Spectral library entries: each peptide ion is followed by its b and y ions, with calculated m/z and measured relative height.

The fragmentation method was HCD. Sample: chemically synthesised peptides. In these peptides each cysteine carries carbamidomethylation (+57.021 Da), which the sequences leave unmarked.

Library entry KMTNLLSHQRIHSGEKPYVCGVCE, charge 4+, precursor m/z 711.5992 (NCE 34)
148.060 0.469 (y1)
181.099 0.011 (b3++)
260.143 0.067 (b2)
308.091 1.000 (y2)
361.190 0.043 (b3)
463.250 0.011 (b8++)
475.233 0.012 (b4)
578.302 0.024 (b15+++)
588.317 0.053 (b5)
605.330 0.058 (b10++)
621.000 0.019 (b16+++)
653.351 0.039 (b17+++)
701.401 0.037 (b6)
730.401 0.095 (b12++)
740.728 0.038 (b19+++)
773.917 0.025 (b13++)
788.433 0.030 (b7)
794.072 0.036 (b20+++)
802.428 0.037 (b14++)
813.079 0.089 (b21+++)
846.102 0.056 (b22+++)
866.949 0.117 (b15++)
925.492 0.023 (b8)
930.997 0.104 (b16++)
1053.551 0.021 (b9)
1061.055 0.036 (b18++)
1110.589 0.033 (b19++)

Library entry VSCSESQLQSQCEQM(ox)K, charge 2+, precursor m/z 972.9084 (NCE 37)
147.113 0.245 (y1)
187.108 0.419 (b2)
294.148 0.700 (y2)
347.138 0.237 (b3)
422.207 0.257 (y3)
434.170 0.132 (b4)
551.249 0.397 (y4)
563.213 0.256 (b5)
648.290 0.089 (y10++)
650.245 0.127 (b6)
711.280 0.646 (y5)
778.304 0.172 (b7)
839.339 0.222 (y6)
926.371 1.000 (y7)
1054.429 0.341 (y8)
1167.513 0.346 (y9)
1295.572 0.102 (y10)
1382.604 0.178 (y11)

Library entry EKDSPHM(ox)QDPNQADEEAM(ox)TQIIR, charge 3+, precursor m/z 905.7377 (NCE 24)
175.119 0.224 (y1)
373.172 0.131 (b3)
401.287 0.117 (y3)
460.204 0.122 (b4)
630.393 0.170 (y5)
648.270 0.144 (b11++)
712.299 0.415 (b12++)
747.818 0.334 (b13++)
777.429 0.129 (y6)
805.331 0.448 (b14++)
816.388 1.000 (y14++)
841.351 0.176 (b7)
848.466 0.273 (y7)
869.852 0.335 (b15++)
873.902 0.125 (y15++)
934.374 0.166 (b16++)
969.892 0.196 (b17++)
977.508 0.288 (y8)
1011.449 0.115 (y17++)
1084.436 0.793 (b9)
1106.551 0.262 (y9)
1128.505 0.113 (y19++)
1221.578 0.376 (y10)
1292.615 0.349 (y11)

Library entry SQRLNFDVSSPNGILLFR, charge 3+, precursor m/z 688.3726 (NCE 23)
175.119 0.028 (y1)
216.098 0.012 (b2)
300.167 0.002 (b5++)
322.187 0.075 (y2)
331.223 0.001 (y5++)
372.199 0.012 (b3)
373.701 0.009 (b6++)
416.756 0.002 (y7++)
431.214 0.202 (b7++)
435.271 0.077 (y3)
465.282 1.000 (y8++)
480.749 0.253 (b8++)
508.798 0.249 (y9++)
524.265 0.133 (b9++)
548.355 0.168 (y4)
552.314 0.049 (y10++)
567.781 0.098 (b10++)
599.326 0.037 (b5)
601.848 0.019 (y11++)
616.307 0.010 (b11++)
659.362 0.007 (y12++)
661.440 0.030 (y5)
673.328 0.020 (b12++)
701.839 0.034 (b13++)
718.461 0.084 (y6)
732.896 0.004 (y13++)
746.394 0.030 (b6)
758.381 0.036 (b14++)
814.923 0.027 (b15++)
832.504 0.063 (y7)
861.421 0.155 (b7)
871.465 0.013 (b16++)
924.510 0.006 (y16++)
929.557 0.537 (y8)
944.999 0.004 (b17++)
960.490 0.135 (b8)
1016.589 0.099 (y9)
1047.522 0.087 (b9)
1103.621 0.136 (y10)
1134.554 0.217 (b10)
1202.689 0.012 (y11)
1317.716 0.003 (y12)
1402.671 0.002 (b13)